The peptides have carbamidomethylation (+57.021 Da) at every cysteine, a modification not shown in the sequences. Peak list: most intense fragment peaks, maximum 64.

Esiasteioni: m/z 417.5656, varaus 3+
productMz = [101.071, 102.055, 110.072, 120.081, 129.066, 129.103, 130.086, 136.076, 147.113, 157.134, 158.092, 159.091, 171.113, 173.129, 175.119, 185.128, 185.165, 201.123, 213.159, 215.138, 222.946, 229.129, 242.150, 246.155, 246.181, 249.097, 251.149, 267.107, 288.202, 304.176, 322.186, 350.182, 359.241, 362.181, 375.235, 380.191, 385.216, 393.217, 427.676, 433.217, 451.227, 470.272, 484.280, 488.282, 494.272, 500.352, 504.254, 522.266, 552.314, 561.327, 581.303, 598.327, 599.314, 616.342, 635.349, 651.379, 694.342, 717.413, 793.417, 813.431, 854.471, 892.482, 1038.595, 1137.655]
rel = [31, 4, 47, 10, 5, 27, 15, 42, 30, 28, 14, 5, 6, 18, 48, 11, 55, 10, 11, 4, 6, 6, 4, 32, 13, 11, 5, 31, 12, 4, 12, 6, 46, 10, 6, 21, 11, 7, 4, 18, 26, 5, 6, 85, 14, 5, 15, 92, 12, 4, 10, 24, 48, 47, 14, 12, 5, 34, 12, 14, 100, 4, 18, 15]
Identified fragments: imm Q (101.071) | a(1) (102.055) | imm H (110.072) | int LA-CO (157.134) | y(1)-NH3 (158.092) | y(1) (175.119) | int LA (185.128) | y(2)-NH3 (229.129) | int IQ (242.150) | y(2) (246.155) | b(2)-H2O (249.097) | int HL (251.149) | b(2) (267.107) | int HLA (322.186) | y(3) (359.241) | b(3)-H2O (362.181) | b(3) (380.191) | b(4)-H2O (433.217) | b(4) (451.227) | y(4)-H2O (470.272) | y(9)-NH3^2 (484.280) | y(4) (488.282) | b(9)-H2O^2 (494.272) | b(5)-H2O (504.254) | b(5) (522.266) | y(10)-H2O^2 (552.314) | y(10)^2 (561.327) | y(5)-H2O (598.327) | y(5)-NH3 (599.314) | y(5) (616.342) | b(6) (635.349) | y(8)-NH3 (854.471)
ID: EHLAAIQELAR, 0.99
Calculated mass: 1249.6779 Da
Precursor error: -2.3 ppm
Share of listed intensity explained: 66%
Bond coverage: 10 of 10
Taxon: Sordaria macrospora
Order not shown by the fragments: none

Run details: Organism(s): Sordaria macrospora. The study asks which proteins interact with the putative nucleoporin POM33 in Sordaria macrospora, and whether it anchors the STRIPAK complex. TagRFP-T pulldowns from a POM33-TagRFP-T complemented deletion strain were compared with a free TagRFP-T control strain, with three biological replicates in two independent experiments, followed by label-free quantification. Experimental condition: material: mycelium; medium: biomalt maize medium (BMM), liquid; time: 3 days growth; extract: anti-TagRFP-T pulldown, in-gel tryptic digest. Proteins were proteolysed with trypsin. Run on Q Exactive HF. Peaks come from MaxQuant's processed lists, in which most multiply charged fragments are given as 1+.